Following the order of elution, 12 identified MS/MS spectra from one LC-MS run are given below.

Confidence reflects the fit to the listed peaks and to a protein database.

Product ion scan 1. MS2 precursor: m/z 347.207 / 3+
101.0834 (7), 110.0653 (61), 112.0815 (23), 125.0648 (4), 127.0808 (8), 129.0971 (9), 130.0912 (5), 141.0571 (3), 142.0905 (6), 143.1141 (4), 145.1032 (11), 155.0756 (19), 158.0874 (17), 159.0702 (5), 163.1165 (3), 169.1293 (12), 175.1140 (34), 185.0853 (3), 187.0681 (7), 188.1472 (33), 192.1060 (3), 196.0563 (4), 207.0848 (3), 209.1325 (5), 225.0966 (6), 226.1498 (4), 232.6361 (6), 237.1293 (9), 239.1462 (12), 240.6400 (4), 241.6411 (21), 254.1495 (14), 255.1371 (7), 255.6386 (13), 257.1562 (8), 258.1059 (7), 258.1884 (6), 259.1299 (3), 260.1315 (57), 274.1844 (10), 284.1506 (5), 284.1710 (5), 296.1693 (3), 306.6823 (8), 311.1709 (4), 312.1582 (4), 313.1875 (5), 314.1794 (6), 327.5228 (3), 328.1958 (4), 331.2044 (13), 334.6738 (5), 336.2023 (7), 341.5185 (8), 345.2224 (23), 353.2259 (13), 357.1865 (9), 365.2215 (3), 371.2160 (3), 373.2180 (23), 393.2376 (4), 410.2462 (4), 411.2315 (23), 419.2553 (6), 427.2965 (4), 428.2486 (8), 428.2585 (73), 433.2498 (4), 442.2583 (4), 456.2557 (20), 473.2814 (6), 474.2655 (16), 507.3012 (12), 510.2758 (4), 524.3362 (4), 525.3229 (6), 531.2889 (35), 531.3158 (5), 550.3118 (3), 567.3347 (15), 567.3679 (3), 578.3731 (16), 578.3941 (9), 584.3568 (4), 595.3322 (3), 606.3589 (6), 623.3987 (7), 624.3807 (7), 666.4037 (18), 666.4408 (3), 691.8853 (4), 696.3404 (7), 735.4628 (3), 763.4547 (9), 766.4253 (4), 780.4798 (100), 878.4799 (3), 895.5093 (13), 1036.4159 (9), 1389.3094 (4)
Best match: [iTRAQ4plex]-DPVRPGVR (0.99)
Peaks accounted for:
175.1140: y1
254.1495: internal-PGV
257.1562: y2-NH3
260.1315: b1
274.1844: y2
284.1710: y5-NH3²⁺
306.6823: b4²⁺
314.1794: y3-NH3
331.2044: y3
353.2259: internal-PVR
357.1865: b2
410.2462: y4-H2O
411.2315: y4-NH3
428.2585: y4
433.2498: b7²⁺
456.2557: b3
507.3012: internal-PVRPG
567.3347: y5-NH3
584.3568: y5
595.3322: b4-NH3
666.4037: y6-NH3
763.4547: y7-NH3
766.4253: b6
780.4798: y7

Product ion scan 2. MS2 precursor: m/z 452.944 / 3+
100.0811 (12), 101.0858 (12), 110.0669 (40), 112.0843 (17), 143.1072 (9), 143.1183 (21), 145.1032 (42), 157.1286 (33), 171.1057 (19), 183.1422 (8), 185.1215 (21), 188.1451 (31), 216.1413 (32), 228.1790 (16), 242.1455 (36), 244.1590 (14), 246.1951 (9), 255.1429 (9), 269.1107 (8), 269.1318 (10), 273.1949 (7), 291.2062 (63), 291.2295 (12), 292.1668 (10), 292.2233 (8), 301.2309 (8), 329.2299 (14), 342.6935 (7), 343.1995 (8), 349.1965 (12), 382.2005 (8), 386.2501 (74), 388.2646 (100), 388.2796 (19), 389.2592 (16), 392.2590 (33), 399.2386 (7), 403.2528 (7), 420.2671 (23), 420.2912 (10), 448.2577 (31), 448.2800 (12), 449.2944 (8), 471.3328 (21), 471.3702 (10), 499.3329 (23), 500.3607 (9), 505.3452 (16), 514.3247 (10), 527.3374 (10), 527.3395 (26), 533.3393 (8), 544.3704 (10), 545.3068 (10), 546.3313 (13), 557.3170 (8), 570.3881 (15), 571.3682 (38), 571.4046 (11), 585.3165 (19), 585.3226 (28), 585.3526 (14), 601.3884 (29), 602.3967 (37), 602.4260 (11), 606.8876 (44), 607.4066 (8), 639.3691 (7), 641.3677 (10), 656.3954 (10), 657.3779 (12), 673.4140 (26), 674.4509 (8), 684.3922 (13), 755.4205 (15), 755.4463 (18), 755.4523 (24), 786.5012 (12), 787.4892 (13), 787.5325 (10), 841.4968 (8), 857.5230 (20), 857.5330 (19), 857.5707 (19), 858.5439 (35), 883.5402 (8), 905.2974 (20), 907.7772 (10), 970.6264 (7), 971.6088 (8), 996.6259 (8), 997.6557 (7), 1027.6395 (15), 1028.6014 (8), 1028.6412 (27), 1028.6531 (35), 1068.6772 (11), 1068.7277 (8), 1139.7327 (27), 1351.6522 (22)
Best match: [iTRAQ4plex]-FGVHVAPITK[iTRAQ4plex] (0.90)
Peaks accounted for:
342.6935: b5²⁺
349.1965: b2
392.2590: y2
420.2671: a3
448.2577: b3
505.3452: y3
585.3226: b4
602.3967: y4
656.3954: y5-NH3
684.3922: b5
755.4205: b6

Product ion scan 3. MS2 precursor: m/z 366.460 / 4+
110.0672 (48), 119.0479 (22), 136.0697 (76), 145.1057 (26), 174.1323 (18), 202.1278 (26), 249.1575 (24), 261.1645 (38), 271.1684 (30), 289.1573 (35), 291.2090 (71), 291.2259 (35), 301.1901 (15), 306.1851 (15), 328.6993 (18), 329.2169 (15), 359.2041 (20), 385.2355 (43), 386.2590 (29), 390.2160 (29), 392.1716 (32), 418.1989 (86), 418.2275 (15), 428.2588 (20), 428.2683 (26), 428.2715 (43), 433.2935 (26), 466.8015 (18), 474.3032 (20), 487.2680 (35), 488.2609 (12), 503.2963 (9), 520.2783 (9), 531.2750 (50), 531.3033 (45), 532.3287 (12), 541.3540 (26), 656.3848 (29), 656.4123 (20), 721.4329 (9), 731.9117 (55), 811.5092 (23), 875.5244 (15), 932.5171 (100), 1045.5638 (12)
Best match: [iTRAQ4plex]-GSELYIDIHK[iTRAQ4plex] (0.99)
Peaks accounted for:
174.1323: a1
202.1278: b1
261.1645: a2
289.1573: b2
291.2090: y1
328.6993: y4²⁺
385.2355: y5²⁺
390.2160: a3
418.1989: b3
428.2715: y2
541.3540: y3
656.3848: y4
932.5171: y6

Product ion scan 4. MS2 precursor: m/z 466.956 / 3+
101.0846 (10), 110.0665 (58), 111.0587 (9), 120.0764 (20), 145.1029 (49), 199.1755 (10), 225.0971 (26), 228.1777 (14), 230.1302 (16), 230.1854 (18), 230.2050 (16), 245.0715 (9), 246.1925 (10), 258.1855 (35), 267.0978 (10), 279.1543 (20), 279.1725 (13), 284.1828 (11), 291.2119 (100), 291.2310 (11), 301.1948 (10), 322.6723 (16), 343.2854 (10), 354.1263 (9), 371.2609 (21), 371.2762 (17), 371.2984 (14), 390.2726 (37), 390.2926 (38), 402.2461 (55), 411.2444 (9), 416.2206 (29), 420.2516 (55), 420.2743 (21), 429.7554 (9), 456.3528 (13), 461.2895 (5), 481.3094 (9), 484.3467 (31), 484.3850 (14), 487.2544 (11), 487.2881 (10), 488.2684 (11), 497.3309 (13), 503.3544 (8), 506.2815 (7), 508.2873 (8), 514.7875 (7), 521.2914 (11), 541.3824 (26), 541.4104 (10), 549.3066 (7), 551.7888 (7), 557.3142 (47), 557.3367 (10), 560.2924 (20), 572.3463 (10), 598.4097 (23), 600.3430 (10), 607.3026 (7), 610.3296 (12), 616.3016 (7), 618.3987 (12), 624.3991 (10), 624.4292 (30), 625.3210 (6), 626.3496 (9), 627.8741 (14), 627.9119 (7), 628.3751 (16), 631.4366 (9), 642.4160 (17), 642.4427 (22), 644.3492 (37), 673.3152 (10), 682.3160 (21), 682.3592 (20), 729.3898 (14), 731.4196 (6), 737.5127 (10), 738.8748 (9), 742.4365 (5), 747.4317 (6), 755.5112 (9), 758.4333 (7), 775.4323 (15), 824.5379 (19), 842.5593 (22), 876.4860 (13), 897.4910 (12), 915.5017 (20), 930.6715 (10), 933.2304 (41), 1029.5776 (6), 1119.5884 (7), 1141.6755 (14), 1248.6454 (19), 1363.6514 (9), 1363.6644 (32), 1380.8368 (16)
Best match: [iTRAQ4plex]-LLIGTLSHEK[iTRAQ4plex] (0.99)
Peaks accounted for:
291.2119: y1
322.6723: y4²⁺
343.2854: a2
371.2762: b2
402.2461: y2-H2O
420.2516: y2
461.2895: p-NH3³⁺
481.3094: b8-H2O²⁺
506.2815: y8-NH3²⁺
514.7875: y8²⁺
541.3824: b4
557.3142: y3
624.4292: b5-H2O
626.3496: y4-H2O
642.4427: b5
644.3492: y4
737.5127: b6-H2O
755.5112: b6
824.5379: b7-H2O
842.5593: b7
897.4910: y7-H2O
915.5017: y7
1141.6755: y9

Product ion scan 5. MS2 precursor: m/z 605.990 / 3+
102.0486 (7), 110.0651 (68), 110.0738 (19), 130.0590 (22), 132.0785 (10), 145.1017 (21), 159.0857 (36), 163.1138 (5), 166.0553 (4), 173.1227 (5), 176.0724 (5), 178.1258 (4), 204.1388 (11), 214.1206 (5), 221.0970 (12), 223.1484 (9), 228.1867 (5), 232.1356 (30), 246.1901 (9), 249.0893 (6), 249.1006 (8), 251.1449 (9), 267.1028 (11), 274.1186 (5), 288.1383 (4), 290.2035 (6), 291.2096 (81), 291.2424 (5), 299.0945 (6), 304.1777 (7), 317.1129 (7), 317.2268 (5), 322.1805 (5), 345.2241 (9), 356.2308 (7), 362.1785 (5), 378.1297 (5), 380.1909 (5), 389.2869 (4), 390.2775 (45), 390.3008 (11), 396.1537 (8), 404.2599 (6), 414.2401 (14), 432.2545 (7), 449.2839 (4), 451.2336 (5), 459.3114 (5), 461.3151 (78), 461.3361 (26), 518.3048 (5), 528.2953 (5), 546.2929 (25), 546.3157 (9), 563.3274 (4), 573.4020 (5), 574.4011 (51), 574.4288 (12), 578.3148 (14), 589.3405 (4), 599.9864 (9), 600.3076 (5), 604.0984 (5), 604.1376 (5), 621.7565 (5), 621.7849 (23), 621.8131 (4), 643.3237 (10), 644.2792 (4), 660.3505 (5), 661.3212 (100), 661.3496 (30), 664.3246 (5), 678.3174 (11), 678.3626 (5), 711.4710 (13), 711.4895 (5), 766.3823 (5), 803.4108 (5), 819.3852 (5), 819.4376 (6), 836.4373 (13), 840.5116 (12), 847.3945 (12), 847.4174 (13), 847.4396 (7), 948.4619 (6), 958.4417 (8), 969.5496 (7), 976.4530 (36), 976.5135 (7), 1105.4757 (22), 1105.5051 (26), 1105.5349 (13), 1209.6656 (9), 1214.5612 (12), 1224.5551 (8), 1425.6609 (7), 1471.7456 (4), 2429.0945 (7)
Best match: [iTRAQ4plex]-SLSNDWEEHLAVK[iTRAQ4plex] (0.99)
Peaks accounted for:
110.0738: imm. H
291.2096: y1
317.2268: a2
345.2241: b2
356.2308: y5²⁺
362.1785: internal-EHL-H2O
380.1909: internal-EHL
390.2775: y2
404.2599: a3
414.2401: b3-H2O
432.2545: b3
461.3151: y3
518.3048: a4
528.2953: b4-H2O
546.2929: b4
574.4011: y4
578.3148: y8²⁺
599.9864: p-H2O³⁺
600.3076: p-NH3³⁺
621.7849: b9²⁺
643.3237: b5-H2O
661.3212: b5
678.3174: b10²⁺
711.4710: y5
840.5116: y6
847.4174: b6
958.4417: b7-H2O
969.5496: y7
976.4530: b7
1105.5051: b8
1224.5551: b9-H2O
1471.7456: y11

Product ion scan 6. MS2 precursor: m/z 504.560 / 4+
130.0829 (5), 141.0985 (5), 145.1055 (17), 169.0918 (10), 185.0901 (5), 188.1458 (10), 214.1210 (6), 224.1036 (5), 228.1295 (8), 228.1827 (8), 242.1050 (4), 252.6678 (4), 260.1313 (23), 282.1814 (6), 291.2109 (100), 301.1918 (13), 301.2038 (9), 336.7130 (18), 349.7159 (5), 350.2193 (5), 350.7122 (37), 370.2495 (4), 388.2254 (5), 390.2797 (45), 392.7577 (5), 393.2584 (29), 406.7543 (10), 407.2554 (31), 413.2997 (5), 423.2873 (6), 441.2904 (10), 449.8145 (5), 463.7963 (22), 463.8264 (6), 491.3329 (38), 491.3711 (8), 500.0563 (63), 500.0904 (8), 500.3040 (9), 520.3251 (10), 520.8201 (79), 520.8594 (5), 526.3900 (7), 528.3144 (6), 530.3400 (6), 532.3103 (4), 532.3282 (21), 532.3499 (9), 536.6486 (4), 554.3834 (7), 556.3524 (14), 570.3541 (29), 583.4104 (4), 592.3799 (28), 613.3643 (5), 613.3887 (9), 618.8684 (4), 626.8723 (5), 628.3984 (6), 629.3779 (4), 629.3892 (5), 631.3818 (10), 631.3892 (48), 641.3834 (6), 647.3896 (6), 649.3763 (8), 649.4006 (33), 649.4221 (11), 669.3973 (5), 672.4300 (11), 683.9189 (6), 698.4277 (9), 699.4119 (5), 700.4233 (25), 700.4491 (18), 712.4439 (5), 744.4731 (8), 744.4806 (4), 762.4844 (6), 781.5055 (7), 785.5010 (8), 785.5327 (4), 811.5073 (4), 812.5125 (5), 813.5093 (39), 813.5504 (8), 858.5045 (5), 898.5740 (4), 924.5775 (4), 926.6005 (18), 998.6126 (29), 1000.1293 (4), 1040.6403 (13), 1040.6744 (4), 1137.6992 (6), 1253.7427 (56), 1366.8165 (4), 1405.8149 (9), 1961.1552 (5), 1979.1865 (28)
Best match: [iTRAQ4plex]-DK[iTRAQ4plex]PAILNVNIGTTVK[iTRAQ4plex] (0.99)
Peaks accounted for:
260.1313: b1
282.1814: internal-PAI
291.2109: y1
350.7122: b4²⁺
390.2797: y2
407.2554: b5²⁺
441.2904: internal-K[iTRAQ4plex]PA
463.7963: b6²⁺
491.3329: y3
500.0563: p-H2O⁴⁺
500.3040: p-NH3⁴⁺
520.8201: b7²⁺
532.3282: b2
570.3541: b8²⁺
592.3799: y4
618.8684: b9-NH3²⁺
629.3892: b3
631.3892: y5-H2O
649.4006: y5
672.4300: a4
683.9189: b10²⁺
700.4233: b4
744.4731: y6-H2O
762.4844: y6
813.5093: b5
858.5045: y7-H2O
926.6005: b6
1040.6403: b7
1253.7427: b9
1366.8165: b10
1405.8149: b11-H2O

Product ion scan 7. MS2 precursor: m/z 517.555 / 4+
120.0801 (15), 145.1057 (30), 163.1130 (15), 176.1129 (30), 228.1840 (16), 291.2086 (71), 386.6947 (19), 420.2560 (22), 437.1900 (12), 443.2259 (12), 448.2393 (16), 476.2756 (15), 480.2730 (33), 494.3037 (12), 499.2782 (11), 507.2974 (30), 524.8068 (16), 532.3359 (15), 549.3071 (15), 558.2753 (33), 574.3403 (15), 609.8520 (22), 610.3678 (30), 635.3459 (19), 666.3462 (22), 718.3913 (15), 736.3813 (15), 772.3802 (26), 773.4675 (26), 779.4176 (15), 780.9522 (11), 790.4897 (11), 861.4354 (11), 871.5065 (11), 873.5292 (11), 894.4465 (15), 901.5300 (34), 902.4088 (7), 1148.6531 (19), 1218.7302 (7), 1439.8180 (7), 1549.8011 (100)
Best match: [iTRAQ4plex]-DK[iTRAQ4plex]LQQFVAITGASEK[iTRAQ4plex] (0.99)
Peaks accounted for:
120.0801: imm. F
420.2560: y2
507.2974: y3
524.8068: b6²⁺
532.3359: b2
574.3403: b7²⁺
609.8520: b8²⁺
635.3459: y5
718.3913: y6-H2O
736.3813: y6
773.4675: b4
780.9522: b12²⁺
901.5300: b5
1148.6531: y10-H2O
1218.7302: b8

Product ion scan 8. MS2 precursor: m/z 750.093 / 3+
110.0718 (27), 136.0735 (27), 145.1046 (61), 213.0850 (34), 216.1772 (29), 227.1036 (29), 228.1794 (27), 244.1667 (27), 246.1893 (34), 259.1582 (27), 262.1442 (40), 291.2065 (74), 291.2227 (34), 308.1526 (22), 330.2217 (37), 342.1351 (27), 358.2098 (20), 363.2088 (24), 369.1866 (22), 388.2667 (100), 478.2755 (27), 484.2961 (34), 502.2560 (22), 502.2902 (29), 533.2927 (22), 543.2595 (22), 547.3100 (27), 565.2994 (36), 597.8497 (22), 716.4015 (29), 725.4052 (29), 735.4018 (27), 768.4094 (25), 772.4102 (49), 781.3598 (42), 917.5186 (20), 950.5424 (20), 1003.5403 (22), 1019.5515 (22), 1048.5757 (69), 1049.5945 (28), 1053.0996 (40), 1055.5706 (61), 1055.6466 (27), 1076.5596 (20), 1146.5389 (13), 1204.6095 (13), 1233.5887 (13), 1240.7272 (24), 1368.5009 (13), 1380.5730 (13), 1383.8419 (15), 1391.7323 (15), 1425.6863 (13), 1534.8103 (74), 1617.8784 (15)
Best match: [iTRAQ4plex]-VSFSGIEGK[iTRAQ4plex]PEDVLNPK[iTRAQ4plex] (0.90)
Peaks accounted for:
216.1772: a1
291.2065: y1
388.2667: y2
478.2755: b3
484.2961: y3-H2O
547.3100: b4-H2O
565.2994: b4
735.4018: b6
950.5424: y15-H2O²⁺
1055.5706: y8
1534.8103: b12

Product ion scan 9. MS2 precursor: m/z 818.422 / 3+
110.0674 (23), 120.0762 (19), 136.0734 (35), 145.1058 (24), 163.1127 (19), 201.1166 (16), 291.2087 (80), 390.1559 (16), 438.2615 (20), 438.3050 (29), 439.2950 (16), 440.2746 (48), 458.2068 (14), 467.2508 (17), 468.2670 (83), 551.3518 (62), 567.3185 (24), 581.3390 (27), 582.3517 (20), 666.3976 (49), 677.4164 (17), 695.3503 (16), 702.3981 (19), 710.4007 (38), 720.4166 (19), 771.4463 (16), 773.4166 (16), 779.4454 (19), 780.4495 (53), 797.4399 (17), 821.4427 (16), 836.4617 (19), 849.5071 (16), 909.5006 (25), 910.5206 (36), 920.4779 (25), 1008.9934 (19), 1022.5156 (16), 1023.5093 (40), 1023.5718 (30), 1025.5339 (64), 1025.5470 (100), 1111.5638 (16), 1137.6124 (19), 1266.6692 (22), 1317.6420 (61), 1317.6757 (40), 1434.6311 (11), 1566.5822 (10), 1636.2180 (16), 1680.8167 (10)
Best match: [iTRAQ4plex]-VSHIESLDYEINENDLFK[iTRAQ4plex] (0.99)
Peaks accounted for:
136.0734: imm. Y
440.2746: a3
468.2670: b3
666.3976: y4
710.4007: b5
780.4495: y5
797.4399: b6
910.5206: b7
1023.5093: y7
1025.5339: b8
1317.6420: b10

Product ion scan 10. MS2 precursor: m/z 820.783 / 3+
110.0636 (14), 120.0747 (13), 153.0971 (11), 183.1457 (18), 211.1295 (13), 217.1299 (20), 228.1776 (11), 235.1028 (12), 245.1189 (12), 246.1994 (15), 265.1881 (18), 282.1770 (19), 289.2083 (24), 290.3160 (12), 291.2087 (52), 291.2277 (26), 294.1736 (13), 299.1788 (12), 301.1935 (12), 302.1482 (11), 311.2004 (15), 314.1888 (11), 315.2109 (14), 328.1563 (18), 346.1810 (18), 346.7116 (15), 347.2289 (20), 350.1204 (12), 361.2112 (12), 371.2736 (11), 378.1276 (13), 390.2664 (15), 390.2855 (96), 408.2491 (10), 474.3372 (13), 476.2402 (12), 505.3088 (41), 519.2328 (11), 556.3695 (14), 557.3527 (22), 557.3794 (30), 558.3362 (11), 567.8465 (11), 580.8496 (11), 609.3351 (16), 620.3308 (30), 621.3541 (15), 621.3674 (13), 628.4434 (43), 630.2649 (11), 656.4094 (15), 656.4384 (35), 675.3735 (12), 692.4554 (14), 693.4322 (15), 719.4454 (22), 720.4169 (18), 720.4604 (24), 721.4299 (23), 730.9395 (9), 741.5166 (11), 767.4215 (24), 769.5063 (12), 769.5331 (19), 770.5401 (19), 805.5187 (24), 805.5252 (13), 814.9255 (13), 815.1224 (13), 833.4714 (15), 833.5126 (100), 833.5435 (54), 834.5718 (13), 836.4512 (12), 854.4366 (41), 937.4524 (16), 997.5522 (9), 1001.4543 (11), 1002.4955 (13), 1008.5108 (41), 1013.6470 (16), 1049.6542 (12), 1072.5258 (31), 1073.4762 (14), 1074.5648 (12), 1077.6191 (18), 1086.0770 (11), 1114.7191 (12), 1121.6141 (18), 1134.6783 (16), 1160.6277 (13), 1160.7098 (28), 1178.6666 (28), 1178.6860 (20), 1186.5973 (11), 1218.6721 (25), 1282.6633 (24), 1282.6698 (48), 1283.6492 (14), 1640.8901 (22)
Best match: [iTRAQ4plex]-K[iTRAQ4plex]GM[Oxidation]VLPFTPLAM[Oxidation]SFDDVK[iTRAQ4plex] (0.99)
Peaks accounted for:
378.1276: internal-FDD
390.2855: y2
408.2491: b5-H2O²⁺
474.3372: b2
505.3088: y3
580.8496: b8-H2O²⁺
620.3308: y4
621.3674: b3
721.4299: b11-H2O²⁺
805.5187: a5
833.5126: b5
854.4366: y6
1001.4543: y7
1008.5108: y8-CH4SO
1072.5258: y8
1077.6191: b7
1178.6860: b8
1282.6633: y10

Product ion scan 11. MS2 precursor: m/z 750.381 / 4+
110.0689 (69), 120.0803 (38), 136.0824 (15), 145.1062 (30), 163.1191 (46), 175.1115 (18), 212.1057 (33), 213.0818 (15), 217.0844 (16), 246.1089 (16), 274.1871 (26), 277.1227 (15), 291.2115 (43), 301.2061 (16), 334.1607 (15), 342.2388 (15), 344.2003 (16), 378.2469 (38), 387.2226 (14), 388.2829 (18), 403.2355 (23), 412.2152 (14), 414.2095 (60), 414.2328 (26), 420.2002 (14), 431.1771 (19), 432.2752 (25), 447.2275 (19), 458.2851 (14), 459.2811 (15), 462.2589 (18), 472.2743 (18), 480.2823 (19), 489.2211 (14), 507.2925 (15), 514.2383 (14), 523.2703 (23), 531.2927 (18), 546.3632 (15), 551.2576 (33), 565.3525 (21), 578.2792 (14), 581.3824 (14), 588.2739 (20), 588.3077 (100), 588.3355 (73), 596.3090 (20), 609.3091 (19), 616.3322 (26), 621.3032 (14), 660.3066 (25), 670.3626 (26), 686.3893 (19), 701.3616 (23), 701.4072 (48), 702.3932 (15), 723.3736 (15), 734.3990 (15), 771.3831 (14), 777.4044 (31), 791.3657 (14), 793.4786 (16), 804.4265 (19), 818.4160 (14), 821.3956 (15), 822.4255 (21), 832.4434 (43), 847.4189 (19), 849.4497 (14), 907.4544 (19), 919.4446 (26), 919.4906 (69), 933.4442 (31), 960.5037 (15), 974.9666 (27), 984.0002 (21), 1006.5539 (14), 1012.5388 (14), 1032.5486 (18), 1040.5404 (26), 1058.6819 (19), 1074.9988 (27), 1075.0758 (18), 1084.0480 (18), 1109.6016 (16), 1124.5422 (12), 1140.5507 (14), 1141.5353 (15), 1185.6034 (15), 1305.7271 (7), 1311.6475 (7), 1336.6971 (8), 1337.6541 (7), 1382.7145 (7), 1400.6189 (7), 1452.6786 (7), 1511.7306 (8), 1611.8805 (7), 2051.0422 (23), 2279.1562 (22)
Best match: [iTRAQ4plex]-GPDHSLAAFSGHMQLGDTLSMLGQIDR (0.90)
Peaks accounted for:
110.0689: imm. H
120.0803: imm. F
403.2355: y3
414.2095: b3
447.2275: b8²⁺
531.2927: y4
588.3077: y5
621.3032: internal-PDHSLA
701.3616: y13-NH3²⁺
701.4072: y6
804.4265: b7-H2O
822.4255: b7
832.4434: y7
847.4189: b15²⁺
933.4442: b17²⁺
974.9666: b18-H2O²⁺
1012.5388: a9
1032.5486: y9
1040.5404: b9
1074.9988: b20-H2O²⁺
1124.5422: y21²⁺
1140.5507: b21-H2O²⁺
1452.6786: b13

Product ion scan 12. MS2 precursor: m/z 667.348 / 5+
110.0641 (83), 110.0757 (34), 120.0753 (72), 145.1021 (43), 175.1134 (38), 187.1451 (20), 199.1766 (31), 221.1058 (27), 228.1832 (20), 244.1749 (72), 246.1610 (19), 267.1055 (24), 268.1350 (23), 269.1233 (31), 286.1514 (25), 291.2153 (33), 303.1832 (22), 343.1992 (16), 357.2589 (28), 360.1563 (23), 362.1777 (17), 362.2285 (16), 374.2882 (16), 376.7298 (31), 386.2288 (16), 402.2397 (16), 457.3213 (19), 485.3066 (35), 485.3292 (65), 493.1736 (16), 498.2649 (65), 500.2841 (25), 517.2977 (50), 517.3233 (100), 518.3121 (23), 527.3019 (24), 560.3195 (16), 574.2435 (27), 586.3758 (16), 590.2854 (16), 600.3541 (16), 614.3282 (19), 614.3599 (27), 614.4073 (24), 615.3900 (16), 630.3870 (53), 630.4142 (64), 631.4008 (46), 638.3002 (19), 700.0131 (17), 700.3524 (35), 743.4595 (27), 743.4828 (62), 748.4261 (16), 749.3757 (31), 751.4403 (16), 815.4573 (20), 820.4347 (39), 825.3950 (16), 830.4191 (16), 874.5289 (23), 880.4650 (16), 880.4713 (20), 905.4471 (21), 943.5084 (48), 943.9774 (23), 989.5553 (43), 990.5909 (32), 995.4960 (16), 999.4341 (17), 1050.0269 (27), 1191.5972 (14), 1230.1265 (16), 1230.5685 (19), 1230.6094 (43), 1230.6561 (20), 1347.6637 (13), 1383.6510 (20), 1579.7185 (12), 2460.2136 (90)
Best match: [iTRAQ4plex]-VLQEHEDTTADK[iTRAQ4plex]ETPDFVDMLLTIQR (0.99)
Peaks accounted for:
244.1749: b1
286.1514: y2-NH3
303.1832: y2
343.1992: internal-TIQ
357.2589: b2
360.1563: internal-PDF
457.3213: a3
485.3292: b3
500.2841: y4-NH3
560.3195: internal-TADK[iTRAQ4plex]
590.2854: b9-H2O²⁺
614.3599: b4
630.3870: y5
700.0131: b16³⁺
700.3524: b16³⁺ 13C
743.4828: y6
830.4191: y14-H2O²⁺
874.5289: y7
880.4650: b6
989.5553: y8
995.4960: b7
1383.6510: b11

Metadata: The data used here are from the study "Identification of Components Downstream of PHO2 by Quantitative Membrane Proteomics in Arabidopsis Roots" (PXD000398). The sample was taken from Arabidopsis thaliana. Experimental condition: material: root; fraction: SCX fraction 48. The protein sample was treated with trypsin for digestion. The mass spectrometer was TripleTOF 5600.